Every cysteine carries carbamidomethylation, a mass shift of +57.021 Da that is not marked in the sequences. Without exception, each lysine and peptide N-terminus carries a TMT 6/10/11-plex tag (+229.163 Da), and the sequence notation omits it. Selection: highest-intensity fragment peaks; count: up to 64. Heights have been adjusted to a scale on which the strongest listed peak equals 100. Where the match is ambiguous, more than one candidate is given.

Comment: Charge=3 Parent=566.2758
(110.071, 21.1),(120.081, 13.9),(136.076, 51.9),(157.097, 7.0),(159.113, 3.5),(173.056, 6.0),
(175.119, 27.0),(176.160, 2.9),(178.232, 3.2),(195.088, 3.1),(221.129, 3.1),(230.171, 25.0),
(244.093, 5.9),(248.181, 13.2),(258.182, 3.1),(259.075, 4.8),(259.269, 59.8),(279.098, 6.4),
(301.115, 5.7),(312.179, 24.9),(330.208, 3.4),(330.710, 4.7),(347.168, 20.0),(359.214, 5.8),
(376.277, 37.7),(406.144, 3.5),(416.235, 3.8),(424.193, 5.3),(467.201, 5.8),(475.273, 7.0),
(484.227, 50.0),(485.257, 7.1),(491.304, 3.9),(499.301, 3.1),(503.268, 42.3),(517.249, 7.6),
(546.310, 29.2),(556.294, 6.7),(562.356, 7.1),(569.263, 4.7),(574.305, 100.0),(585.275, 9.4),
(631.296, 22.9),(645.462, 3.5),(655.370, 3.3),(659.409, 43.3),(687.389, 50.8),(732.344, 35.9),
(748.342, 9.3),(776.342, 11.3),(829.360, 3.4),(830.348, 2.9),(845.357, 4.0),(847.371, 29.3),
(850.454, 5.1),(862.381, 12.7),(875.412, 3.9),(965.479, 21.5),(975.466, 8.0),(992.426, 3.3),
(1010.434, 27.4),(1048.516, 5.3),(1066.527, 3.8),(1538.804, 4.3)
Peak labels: y1 175.119, y3 347.168, y4 484.227, y5 631.296, y6 732.344, y7 847.371, y7^2+ 424.193, y8 1010.434, b1 359.214, b2 416.235, b3 503.268, b4 574.305, b5 687.389, b6 850.454, b7 965.479, b8 1066.527, y4-17 467.201, y7-18 829.360, y7-17 830.348, y8-18 992.426, b3-18 485.257, b4-18 556.294, b8-18 1048.516, a3 475.273, a4 546.310, GD internal 173.056, HG internal 195.088, YD internal 279.098, H immonium 110.071, F immonium 120.081, Y immonium 136.076, whole tag 230.171
Interpretation: EGSAIYDTFHGDR, near certain, 99%
Formula: C71[13C]4H110N19[15N]O25
Monoisotopic mass: 1695.8056 Da
Protein: UDP-glucose 6-dehydrogenase YwqF (ywqF, P96718)
Residues: 155-167
Protein's organism: Bacillus subtilis
Observed mass: 1695.806 Da

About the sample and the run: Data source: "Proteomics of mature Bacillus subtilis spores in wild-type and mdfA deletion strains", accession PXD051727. The sample originates from Bacillus subtilis PY79. Conditions of this sample: strain: PY79; material: mature spores; extract: high pH reversed-phase peptide fraction; fraction: 2. The sample was digested using trypsin. The data come from Orbitrap Fusion.